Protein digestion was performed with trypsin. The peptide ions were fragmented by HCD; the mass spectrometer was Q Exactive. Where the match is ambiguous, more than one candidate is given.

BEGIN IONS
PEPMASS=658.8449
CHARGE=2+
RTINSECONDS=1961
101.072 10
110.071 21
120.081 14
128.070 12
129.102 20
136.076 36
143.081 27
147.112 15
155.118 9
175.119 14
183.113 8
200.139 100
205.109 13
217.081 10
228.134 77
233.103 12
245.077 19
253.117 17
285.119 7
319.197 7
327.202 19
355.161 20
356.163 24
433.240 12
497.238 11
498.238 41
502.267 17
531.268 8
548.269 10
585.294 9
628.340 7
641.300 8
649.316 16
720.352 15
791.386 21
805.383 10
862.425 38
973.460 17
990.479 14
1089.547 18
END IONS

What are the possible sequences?
NIVQAAATDNTAK (confident, 99%)

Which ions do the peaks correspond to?
imm Q = 101.072 | y1-H2O = 129.102 | AA internal = 143.081 | y1 = 147.112 | a2 = 200.139 | TD internal = 217.081 | b2 = 228.134 | y3 = 319.197 | b3 = 327.202 | y4 = 433.240 | y5 = 548.269 | y6 = 649.316 | y7 = 720.352 | y8 = 791.386 | y9 = 862.425 | y10-NH3 = 973.460 | y10 = 990.479 | y11 = 1089.547